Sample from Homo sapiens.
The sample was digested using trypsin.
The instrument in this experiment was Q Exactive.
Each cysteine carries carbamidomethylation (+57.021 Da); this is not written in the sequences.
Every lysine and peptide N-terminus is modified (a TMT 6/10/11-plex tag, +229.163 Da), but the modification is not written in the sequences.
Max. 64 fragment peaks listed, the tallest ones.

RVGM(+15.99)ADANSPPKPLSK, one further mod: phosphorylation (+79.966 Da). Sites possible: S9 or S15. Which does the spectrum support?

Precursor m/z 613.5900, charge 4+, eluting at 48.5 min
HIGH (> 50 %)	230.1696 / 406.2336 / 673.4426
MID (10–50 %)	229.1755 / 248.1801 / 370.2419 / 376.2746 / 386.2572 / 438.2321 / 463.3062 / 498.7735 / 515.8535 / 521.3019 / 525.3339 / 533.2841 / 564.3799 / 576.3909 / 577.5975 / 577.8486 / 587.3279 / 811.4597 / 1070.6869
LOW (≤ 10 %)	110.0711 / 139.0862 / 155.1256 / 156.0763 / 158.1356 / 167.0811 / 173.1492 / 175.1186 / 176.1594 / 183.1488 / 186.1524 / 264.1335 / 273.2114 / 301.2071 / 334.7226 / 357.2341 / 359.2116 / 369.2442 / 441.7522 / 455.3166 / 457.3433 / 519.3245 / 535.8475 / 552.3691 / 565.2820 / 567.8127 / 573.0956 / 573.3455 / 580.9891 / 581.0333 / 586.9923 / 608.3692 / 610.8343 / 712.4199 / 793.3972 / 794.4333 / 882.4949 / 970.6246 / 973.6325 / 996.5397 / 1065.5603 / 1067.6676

y2 at 463.3062, y6^2 at 564.3799 and y4 at 673.4426 can be matched with the modification on S9, but not with it on S15. Site = S9; peptide = RVGM(+15.99)ADANS(+79.97)PPKPLSK.

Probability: 99%
Ion assignments: 230.1696 is cleaved tag | 376.2746 is y1 | 438.2321 is b6^2 | 457.3433 is a2 | 463.3062 is y2 | 515.8535 is y5^2 | 525.3339 is b3-NH3 | 552.3691 is internal PPK | 564.3799 is y6^2 | 565.2820 is b9-H3PO4^2 | 576.3909 is y3 | 673.4426 is y4 | 811.4597 is b6-CH4SO | 882.4949 is b7-CH4SO | 996.5397 is b8-CH4SO